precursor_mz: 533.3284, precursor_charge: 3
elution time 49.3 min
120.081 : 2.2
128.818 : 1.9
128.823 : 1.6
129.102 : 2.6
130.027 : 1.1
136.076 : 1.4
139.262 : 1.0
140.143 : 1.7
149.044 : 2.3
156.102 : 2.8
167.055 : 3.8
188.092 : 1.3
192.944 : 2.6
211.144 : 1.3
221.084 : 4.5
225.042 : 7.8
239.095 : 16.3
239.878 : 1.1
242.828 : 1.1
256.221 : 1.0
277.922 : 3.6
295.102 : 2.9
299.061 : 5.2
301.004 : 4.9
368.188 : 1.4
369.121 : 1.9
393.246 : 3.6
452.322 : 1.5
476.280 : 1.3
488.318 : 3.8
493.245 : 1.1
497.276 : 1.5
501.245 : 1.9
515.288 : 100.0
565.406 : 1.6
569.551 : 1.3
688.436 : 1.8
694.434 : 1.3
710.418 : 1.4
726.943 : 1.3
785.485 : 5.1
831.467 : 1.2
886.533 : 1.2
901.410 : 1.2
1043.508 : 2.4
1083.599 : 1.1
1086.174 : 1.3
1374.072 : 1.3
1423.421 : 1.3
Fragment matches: y4 (488.318) | y5 (688.436) | y6 (785.485) | y6^2 (393.246) | y7 (886.533) | b4 (452.322) | b5 (565.406) | b6-18 (694.434)
Match: KPLILM[Oxidation]TPK[Lactyl]SLLR (confidence 40%)
Neutral mass: 1596.963 Da

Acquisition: organism=Frankliniella sp. BIOUG14947-G11. The sample: material: whole insect; extract: anti-lactyllysine immunoaffinity enrichment. The protein sample was treated with trypsin for digestion. Data were collected with HCD fragmentation on Q Exactive HF.